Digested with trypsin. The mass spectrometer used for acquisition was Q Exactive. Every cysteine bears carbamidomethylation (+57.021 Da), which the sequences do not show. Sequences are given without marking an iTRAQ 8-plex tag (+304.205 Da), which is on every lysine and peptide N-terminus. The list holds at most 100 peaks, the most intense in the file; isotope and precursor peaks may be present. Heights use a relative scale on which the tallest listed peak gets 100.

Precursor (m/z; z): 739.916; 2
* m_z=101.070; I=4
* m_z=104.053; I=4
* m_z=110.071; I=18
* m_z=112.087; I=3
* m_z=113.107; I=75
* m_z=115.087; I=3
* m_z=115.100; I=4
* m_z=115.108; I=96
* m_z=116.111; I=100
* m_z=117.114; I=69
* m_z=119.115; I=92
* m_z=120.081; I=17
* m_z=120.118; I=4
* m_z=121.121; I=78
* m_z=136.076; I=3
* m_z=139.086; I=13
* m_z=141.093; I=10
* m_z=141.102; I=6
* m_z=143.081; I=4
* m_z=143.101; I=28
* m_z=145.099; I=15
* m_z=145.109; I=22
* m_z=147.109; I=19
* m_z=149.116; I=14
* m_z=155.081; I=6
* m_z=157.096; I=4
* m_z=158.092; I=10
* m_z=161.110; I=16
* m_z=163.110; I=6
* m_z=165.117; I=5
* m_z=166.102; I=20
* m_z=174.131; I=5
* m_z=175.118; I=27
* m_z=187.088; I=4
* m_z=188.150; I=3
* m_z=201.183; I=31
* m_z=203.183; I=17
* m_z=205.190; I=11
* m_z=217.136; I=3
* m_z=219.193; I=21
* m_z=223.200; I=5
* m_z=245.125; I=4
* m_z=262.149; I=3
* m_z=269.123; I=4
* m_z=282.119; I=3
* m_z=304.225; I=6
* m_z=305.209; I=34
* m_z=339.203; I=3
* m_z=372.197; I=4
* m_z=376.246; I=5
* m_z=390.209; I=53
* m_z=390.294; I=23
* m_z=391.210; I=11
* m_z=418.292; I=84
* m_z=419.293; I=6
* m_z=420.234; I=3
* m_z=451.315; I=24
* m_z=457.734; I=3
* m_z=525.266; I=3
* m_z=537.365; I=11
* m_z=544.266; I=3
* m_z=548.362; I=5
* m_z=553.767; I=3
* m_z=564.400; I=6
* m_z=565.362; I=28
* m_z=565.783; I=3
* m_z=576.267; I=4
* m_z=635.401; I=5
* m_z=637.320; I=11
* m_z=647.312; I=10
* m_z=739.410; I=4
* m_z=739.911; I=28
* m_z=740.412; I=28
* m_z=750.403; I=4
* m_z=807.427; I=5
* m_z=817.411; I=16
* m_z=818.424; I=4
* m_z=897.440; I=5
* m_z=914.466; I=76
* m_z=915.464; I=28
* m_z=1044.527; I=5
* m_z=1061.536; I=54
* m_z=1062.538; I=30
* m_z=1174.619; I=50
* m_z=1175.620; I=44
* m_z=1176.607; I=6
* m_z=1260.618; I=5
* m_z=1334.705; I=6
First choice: IFPGLAADQSR
Conf.: firm, 99%
Molecular formula: C59[13C]7H107N18[15N]O19; Matched intensity: 68%; Backbone bonds with an ion: 8 of 10; Order taken from the database: G4-L5, A7-D8
Ions assigned: reporter ion at 116.111, reporter ion at 115.108, reporter ion at 119.115, b1 at 418.292, reporter ion at 121.121, y9 at 914.466, reporter ion at 113.107, reporter ion at 117.114, y10 at 1061.536, y3 at 390.209, intact tag at 305.209, y10 iso1 at 1062.538, precursor²⁺ at 739.911, y9 iso1 at 915.464, b2 at 565.362, precursor²⁺ iso1 at 740.412, y1 at 175.118, a1 at 390.294, y8 at 817.411, a2 at 537.365, y3 iso1 at 391.210, y6 at 647.312, y1-NH3 at 158.092, int PG at 155.081, b1 iso1 at 419.293, y10-NH3 at 1044.527, y9-NH3 at 897.440, y3-H2O at 372.197, reporter ion at 120.118, y2-NH3 at 245.125, Imm-Q at 101.070, int AA at 143.081, y5 at 576.267, int PGLA at 339.203, int PGLAAD at 525.266, Imm-R-NH3 at 112.087, int AA-CO at 115.087, y2 at 262.149, y9²⁺ at 457.734